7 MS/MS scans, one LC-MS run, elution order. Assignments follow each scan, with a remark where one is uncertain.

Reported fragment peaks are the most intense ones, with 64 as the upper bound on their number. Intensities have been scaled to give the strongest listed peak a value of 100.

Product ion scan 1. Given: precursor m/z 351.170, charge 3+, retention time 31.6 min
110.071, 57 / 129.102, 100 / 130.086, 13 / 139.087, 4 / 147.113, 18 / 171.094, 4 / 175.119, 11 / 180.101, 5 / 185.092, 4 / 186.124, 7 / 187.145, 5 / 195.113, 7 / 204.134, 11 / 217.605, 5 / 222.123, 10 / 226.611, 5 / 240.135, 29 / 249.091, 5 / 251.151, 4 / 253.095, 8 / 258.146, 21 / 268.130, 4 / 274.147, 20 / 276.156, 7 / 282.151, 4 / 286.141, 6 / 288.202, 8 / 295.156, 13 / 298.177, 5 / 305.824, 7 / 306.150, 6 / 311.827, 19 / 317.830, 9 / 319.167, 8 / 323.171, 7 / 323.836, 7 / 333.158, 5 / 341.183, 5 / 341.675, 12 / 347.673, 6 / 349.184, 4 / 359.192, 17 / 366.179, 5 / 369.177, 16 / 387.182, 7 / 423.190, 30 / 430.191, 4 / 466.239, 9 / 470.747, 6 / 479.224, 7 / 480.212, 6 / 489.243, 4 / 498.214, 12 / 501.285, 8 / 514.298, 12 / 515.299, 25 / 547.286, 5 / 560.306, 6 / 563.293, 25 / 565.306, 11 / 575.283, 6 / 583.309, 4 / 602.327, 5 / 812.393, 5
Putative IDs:
1. EKEELM[+15.9949]EK: 0.98
Mods: oxidation on M6
Protein: Moesin (Msn, P26041)
Order taken from the database: E1-K2, E4-L5
Identified fragments: 129.102: y1-18 | 130.086: y1-17 | 147.113: y1 | 185.092: b3-18^2 | 240.135: b2-18 | 258.146: b2 | 276.156: y2 | 306.150: b5-18^2 | 333.158: y5^2 | 359.192: a3 | 369.177: b3-18 | 387.182: b3 | 423.190: y3 | 498.214: b4-18

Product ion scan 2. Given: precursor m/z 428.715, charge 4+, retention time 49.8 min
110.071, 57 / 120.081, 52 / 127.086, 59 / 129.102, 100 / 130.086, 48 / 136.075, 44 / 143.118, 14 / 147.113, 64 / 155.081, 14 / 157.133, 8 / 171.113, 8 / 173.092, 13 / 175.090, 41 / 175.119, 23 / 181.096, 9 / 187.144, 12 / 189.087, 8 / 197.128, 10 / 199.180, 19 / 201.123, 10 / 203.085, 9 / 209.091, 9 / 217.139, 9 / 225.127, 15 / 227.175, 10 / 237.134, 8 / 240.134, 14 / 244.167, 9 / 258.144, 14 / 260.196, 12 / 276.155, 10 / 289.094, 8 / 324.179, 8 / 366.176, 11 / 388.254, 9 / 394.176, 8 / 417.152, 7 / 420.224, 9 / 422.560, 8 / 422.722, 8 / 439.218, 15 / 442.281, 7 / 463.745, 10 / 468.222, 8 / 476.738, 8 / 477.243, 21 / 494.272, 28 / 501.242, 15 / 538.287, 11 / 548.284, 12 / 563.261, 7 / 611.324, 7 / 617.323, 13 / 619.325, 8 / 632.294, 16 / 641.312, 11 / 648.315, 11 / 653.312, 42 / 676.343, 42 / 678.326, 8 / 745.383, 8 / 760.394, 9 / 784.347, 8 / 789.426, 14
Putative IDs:
1. AEDTSEKVEFTAEKK: 0.55
2. ISPSQSDGKTYQC[+57.0215]IK: 0.10
Identified fragments (top candidate): 120.081: imm. F | 129.102: y1-18 | 130.086: y1-17 | 147.113: y1 | 173.092: a2

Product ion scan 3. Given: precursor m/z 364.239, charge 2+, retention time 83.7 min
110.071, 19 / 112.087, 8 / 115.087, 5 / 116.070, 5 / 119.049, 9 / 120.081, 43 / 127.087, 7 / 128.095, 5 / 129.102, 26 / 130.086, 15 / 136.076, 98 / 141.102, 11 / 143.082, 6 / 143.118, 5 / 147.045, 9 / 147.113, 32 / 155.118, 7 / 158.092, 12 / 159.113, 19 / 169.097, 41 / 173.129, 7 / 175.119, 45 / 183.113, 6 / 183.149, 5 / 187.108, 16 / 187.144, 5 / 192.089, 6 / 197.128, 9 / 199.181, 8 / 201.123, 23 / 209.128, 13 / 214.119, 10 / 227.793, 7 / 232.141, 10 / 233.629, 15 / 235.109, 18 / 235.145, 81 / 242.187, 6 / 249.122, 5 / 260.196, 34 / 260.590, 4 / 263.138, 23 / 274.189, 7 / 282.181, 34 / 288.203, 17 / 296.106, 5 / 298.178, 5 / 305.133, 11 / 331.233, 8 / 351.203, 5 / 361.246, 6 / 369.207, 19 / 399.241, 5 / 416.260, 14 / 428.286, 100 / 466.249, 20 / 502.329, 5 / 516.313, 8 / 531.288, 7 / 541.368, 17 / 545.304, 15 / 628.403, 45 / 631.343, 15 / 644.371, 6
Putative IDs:
1. VSLPLAK: 0.98
Mods: none
Order taken from the database: L5-A6
Identified fragments: 129.102: y1-18 | 130.086: y1-17 | 147.113: y1 | 159.113: a2 | 169.097: b2-18 | 187.108: b2 | 201.123: y2-17 | 282.181: b3-18 | 298.178: int. SLP | 331.233: y3 | 428.286: y4 | 541.368: y5 | 628.403: y6

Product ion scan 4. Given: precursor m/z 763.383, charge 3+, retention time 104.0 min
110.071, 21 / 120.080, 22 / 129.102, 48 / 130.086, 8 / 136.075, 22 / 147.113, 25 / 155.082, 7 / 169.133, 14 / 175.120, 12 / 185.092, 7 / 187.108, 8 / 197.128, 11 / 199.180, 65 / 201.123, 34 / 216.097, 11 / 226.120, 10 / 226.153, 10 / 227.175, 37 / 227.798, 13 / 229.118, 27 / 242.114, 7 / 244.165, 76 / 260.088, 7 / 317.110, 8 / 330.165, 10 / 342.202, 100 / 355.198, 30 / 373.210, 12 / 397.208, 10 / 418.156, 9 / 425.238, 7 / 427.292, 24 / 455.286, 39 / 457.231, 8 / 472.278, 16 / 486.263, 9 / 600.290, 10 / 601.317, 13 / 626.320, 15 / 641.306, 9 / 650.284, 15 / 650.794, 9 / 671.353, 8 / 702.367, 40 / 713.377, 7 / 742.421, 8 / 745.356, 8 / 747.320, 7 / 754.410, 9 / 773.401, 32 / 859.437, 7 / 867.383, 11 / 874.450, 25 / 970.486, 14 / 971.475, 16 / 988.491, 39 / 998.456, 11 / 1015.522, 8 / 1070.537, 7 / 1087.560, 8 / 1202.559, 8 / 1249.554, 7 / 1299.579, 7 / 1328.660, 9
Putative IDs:
1. IIDIIDTTGSGDVNTATEVEPK: 0.90
Mods: none
Order taken from the database: I5-D12
Identified fragments: 129.102: y1-18 | 130.086: y1-17 | 147.113: y1 | 187.108: y3^2 | 199.180: a2 | 201.123: int. ID-28 | 216.097: int. NT | 226.153: y2-18 | 227.175: b2 | 229.118: int. ID | 244.165: y2 | 260.088: int. SGD | 317.110: int. GSGD | 330.165: int. IDT | 342.202: b3 | 355.198: y3-18 | 373.210: y3 | 427.292: a4 | 455.286: b4 | 457.231: int. DIID | 472.278: y4 | 601.317: y5 | 702.367: y6 | 773.401: y7 | 874.450: y8 | 970.486: y9-18 | 971.475: y9-17 | 988.491: y9 | 1070.537: y10-17 | 1087.560: y10

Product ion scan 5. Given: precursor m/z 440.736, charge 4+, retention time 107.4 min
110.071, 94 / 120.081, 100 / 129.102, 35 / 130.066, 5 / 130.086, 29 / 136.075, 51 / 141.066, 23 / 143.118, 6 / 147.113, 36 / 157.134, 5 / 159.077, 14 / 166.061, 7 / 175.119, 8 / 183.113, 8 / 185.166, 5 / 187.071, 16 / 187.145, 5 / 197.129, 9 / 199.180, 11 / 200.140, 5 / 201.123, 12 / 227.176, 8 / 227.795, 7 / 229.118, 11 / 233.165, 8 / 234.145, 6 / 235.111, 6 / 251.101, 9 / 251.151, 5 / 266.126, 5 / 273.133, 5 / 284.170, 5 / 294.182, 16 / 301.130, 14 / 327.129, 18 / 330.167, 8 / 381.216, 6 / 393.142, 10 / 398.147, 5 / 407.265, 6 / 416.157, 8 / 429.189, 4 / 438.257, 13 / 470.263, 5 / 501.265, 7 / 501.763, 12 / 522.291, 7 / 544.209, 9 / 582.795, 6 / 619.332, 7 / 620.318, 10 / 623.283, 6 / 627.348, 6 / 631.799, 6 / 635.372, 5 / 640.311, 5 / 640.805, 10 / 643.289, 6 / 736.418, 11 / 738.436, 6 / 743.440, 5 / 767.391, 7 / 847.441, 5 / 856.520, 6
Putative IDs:
1. YNDFVVFHEVLLHK: 0.90
Mods: none
Protein: Sorting nexin-8 (Snx8, Q8CFD4)
Order taken from the database: Y1-D3, F4-F7, E9-L12
Identified fragments: 110.071: imm. H | 120.081: imm. F | 129.102: y1-18 | 130.086: y1-17 | 136.075: imm. Y | 147.113: y1 | 199.180: int. LL-28 | 201.123: int. EV-28 | 227.176: int. LL | 229.118: int. EV | 251.151: int. LH | 284.170: y2 | 393.142: b3 | 438.257: y7^2 | 738.436: y6

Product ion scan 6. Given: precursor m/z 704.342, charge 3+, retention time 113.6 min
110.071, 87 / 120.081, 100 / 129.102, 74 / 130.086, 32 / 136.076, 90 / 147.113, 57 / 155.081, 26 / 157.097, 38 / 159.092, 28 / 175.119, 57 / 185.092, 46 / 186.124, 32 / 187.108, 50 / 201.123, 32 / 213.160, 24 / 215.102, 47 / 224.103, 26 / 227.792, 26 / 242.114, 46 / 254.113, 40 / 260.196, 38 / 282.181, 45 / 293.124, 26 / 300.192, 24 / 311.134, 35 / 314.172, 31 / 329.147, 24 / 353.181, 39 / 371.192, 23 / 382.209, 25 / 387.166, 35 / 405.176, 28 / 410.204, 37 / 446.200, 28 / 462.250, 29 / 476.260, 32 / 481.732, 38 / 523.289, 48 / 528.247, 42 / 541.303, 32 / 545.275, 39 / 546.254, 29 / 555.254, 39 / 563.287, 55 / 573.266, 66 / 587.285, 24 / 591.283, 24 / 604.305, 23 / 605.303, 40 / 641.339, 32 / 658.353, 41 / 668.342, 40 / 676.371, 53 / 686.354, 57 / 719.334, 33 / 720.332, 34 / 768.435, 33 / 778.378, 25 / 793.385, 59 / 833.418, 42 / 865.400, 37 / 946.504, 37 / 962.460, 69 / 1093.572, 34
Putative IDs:
1. KDWYSILGADPSANMSDLK: 0.90
Mods: none
Protein: DnaJ homolog subfamily C member 24 (Dnajc24, Q91ZF0)
Order taken from the database: K1-I6, L7-D10, A13-M15, S16-D17
Identified fragments: 129.102: y1-18 | 130.086: y1-17 | 136.076: imm. Y | 147.113: y1 | 159.092: imm. W | 260.196: y2 | 462.250: y4 | 481.732: y9^2 | 778.378: y7 | 793.385: b6 | 865.400: y8 | 962.460: y9

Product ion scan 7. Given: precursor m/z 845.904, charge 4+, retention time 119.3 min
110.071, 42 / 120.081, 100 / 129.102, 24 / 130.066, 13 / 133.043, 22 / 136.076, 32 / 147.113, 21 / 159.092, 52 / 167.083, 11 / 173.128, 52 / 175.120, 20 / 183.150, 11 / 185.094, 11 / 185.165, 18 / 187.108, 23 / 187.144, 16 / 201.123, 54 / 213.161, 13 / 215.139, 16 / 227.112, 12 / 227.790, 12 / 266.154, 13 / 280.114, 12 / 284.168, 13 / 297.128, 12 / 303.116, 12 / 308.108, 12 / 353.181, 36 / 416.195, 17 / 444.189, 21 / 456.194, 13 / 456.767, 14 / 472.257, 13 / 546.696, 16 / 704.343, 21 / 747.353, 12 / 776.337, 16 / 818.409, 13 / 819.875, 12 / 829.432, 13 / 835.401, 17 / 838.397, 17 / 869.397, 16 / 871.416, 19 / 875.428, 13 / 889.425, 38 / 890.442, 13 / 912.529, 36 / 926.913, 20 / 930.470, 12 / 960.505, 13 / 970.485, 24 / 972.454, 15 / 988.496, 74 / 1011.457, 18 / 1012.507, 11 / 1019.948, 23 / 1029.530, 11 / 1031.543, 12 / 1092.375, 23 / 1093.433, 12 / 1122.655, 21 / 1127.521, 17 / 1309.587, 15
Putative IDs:
1. SLLGSVSDNGVVTLWDVNSQSSYHTFDSTHK: 0.90
Mods: none
Protein: Protein NEDD1 (Nedd1, P33215)
Order taken from the database: S1-L2, L3-G10, V12-L14, N18-Q20, S21-Y23, T25-D27, S28-T29
Identified fragments: 110.071: imm. H | 120.081: imm. F | 129.102: y1-18 | 136.076: imm. Y | 147.113: y1 | 159.092: imm. W | 173.128: a2 | 201.123: b2 | 284.168: y2 | 472.257: y4 | 819.875: y14^2 | 835.401: y7 | 869.397: y15^2 | 926.913: y16^2 | 930.470: b10 | 972.454: y8 | 1012.507: b11-17 | 1019.948: y17^2 | 1029.530: b11 | 1309.587: y11

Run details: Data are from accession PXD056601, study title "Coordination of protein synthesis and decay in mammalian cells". In terms of species, the sample is from Mus musculus. The study asks how changes in global protein synthesis rates alter protein degradation and dilution rates in mammalian cells. It combines live-cell imaging and modelling with label-free proteomics of mouse fibroblasts (NIH/3T3) and mouse embryonic stem cells (CGR8) treated with cycloheximide or DMSO vehicle. Digestion of the proteins employed trypsin. Instrument: Orbitrap Exploris 480; fragmentation: HCD.